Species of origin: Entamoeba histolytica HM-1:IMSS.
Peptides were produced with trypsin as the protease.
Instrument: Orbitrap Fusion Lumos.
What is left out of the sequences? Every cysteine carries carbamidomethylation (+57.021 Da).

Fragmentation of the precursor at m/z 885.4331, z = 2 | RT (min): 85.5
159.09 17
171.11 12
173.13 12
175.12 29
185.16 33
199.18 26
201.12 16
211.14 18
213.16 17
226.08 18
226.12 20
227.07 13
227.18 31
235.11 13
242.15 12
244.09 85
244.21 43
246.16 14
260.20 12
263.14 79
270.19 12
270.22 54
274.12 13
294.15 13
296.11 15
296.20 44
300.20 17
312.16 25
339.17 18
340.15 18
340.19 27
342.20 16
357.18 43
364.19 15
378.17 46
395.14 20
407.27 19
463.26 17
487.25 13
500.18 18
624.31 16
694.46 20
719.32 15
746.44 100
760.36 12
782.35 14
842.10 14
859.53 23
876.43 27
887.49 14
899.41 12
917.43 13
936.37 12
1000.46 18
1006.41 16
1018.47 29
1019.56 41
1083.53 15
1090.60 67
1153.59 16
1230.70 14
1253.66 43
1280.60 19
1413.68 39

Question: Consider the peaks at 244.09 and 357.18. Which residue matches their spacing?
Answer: The two peaks differ by 113.09; this matches leucine or isoleucine (L/I), residue mass 113.08.

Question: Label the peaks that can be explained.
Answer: 226.08 (b2-H2O+), 227.07 (b2-NH3+), 244.09 (b2+), 260.20 (y2+), 339.17 (b3-H2O+), 340.15 (b3-NH3+), 340.19 (PLE internal), 357.18 (b3+), 395.14 (CYA internal), 407.27 (y3+), 487.25 (PLEF internal), 500.18 (b4-NH3+), 746.44 (y6+), 859.53 (y7+), 876.43 (precursor-H2O++), 1006.41 (b8-H2O+), 1019.56 (y8+), 1090.60 (y9+), 1253.66 (y10+), 1413.68 (y11+)

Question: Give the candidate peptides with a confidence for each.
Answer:
  QDICYACLPLEFLK (confidence 99%)

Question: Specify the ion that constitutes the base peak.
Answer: The ion observed at m/z 746.44 is y6+. It represents the last 6 residues (PLEFLK), charge 1+.

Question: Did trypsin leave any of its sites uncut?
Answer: No site was missed.